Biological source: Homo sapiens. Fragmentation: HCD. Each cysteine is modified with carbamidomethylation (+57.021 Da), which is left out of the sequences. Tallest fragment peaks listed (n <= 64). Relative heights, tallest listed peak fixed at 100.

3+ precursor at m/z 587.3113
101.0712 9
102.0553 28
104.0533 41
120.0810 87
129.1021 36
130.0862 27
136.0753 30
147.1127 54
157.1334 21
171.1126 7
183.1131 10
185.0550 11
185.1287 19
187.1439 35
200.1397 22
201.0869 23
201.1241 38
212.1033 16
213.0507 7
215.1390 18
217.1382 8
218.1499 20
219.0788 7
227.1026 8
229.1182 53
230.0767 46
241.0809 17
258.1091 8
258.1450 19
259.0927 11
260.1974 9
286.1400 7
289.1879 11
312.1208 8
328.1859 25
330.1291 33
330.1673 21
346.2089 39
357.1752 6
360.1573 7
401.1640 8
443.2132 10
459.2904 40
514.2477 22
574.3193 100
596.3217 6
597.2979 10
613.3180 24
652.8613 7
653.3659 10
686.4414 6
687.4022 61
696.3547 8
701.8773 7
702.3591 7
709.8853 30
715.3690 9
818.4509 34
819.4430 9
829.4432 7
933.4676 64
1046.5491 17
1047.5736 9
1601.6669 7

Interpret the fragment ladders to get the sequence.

Precursor record: m/z 587.3113 | charge 3+ | neutral mass 1758.912 Da.

In the y series, reading runs from the C-terminus and begins at water plus a proton (19.018):
y1 147.1127: +128.0949 = K
y2 218.1499: +71.0372 = A
y3 289.1879: +71.0380 = A
y4 346.2089: +57.0210 = G
y5 459.2904: +113.0815 = L/I
y6 574.3193: +115.0289 = D
y7 687.4022: +113.0829 = L/I
y8 818.4509: +131.0487 = M
y9 933.4676: +115.0167 = D
y10 1046.5491: +113.0815 = L/I
Taking the last y ion from MH+ leaves 713.37 = an unread stretch

We read the b series from the N-terminus, starting from a proton (1.007):
b2 185.1287: +184.1214 = a gap, perhaps A + L/I
b4 443.2132: +258.0845 = perhaps E + E
b5 514.2477: +71.0345 = A
b6 613.3180: +99.0703 = V

Between the cleavages of b 613.3180 and y 1046.5491, by the precursor mass: 101.06 = T

Sequence with mass gaps: [184.1214 Da][258.0845 Da]AVTLDMLDLGAAK. L is written for L/I.

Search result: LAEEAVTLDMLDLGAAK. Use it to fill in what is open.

- LA: calculated 184.121, observed 184.1214
- EE: calculated 258.085, observed 258.0845
Peptide mass: 1758.907 Da (calculated).

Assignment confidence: 99%
Annotation: {"y6": 574.3193, "y9": 933.4676, "y7": 687.4022, "y1": 147.1127, "internal LD": 229.1182, "immonium M": 104.0533, "y5": 459.2904, "y4": 346.2089, "y2-NH3": 201.1241, "y1-H2O": 129.1021, "internal TL-CO": 187.1439, "y8": 818.4509, "internal AEE": 330.1291, "immonium E": 102.0553, "y1-NH3": 130.0862, "b6": 613.3180, "internal AE": 201.0869, "y2-H2O": 200.1397, "b5": 514.2477, "internal TLD": 330.1673, "a2": 157.1334, "y2": 218.1499, "b2": 185.1287, "internal TL": 215.1390, "y10": 1046.5491, "internal EE-H2O": 241.0809, "internal EE": 259.0927, "y3": 289.1879, "b4": 443.2132, "y14-NH3++": 715.3690, "internal AEE-H2O": 312.1208, "b7-H2O": 696.3547, "internal AEEA": 401.1640, "internal AV": 171.1126, "internal DLG": 286.1400, "internal LDM": 360.1573, "internal DLGA": 357.1752}